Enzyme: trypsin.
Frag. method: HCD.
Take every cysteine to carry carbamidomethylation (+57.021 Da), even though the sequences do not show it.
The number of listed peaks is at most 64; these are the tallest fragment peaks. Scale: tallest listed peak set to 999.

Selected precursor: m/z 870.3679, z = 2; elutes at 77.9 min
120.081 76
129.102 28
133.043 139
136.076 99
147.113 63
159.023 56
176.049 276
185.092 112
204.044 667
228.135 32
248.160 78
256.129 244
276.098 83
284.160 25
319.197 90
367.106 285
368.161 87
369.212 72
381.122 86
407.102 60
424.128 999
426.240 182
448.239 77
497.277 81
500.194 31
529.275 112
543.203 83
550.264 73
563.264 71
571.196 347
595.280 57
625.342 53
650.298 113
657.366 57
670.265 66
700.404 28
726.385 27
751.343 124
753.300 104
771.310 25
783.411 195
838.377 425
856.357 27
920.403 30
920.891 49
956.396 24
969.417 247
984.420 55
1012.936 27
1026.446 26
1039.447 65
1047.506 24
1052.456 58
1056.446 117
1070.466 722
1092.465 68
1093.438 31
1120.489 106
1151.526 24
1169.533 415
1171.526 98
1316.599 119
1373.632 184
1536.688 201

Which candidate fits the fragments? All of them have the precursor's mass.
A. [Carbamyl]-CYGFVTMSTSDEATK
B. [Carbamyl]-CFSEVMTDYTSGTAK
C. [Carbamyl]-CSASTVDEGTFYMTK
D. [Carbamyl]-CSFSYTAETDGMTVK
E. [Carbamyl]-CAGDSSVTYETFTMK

Option: A; peptide: [Carbamyl]-CYGFVTMSTSDEATK. A count of matched b and y ions gives 20 for A, 4 for B, 4 for C, 3 for D and 3 for E.

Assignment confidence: 99%
Interpreted peaks: 424.128: b3+ | 1070.466: y10+ | 204.044: b1+ | 838.377: y8+ | 1169.533: y11+ | 571.196: b4+ | 367.106: b2+ | 176.049: a1+ | 969.417: y9+ | 1536.688: y14+ | 1373.632: y13+ | 133.043: immonium C(cam) | 751.343: y7+ | 1316.599: y12+ | 650.298: y6+ | 753.300: b6-H2O+ | 136.076: immonium Y | 319.197: y3+ | 368.161: internal YGF | 543.203: a4+ | 248.160: y2+ | 448.239: y4+ | 120.081: immonium F | 563.264: y5+ | 670.265: b5+ | 147.113: y1+ | 1052.456: y10-H2O+ | 129.102: y1-H2O+ | 771.310: b6+ | 1151.526: y11-H2O+